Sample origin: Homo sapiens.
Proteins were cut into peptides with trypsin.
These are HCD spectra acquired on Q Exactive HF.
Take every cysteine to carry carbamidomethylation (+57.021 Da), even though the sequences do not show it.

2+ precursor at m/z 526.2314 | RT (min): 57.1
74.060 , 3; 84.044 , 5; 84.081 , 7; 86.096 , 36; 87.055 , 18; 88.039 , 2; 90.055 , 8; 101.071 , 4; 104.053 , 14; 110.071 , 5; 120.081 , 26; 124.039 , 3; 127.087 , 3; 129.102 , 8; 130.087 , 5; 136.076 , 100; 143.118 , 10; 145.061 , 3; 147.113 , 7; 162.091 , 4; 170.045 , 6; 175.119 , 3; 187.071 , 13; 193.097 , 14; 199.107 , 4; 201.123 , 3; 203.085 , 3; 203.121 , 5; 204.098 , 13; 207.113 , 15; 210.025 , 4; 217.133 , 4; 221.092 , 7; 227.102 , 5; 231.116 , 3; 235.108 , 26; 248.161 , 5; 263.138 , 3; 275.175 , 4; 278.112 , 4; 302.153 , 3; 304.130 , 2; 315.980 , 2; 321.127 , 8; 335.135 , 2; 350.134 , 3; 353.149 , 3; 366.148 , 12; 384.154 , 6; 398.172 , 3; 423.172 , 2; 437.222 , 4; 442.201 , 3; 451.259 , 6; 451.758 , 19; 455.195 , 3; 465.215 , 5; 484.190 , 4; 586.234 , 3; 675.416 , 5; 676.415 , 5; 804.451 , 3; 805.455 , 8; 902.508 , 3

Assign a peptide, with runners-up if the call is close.
YAMVYGYNA [0.98]

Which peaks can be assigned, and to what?
136.076 -> imm. Y, 235.108 -> b2, 87.055 -> imm. N, 207.113 -> a2, 104.053 -> imm. M, 187.071 -> y2-NH3, 204.098 -> y2, 366.148 -> b3, 90.055 -> y1, 384.154 -> internal-YGY, 465.215 -> b4, 437.222 -> a4, 350.134 -> y3-NH3, 302.153 -> internal-AMV, 335.135 -> internal-GYN

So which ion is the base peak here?
Peak at m/z 136.076, assigned imm. Y: the immonium ion of tyrosine.

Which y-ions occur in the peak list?
y1 and y2.

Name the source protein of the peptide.
Matrix Gla protein (MGP, P08493), residues 82 to 90.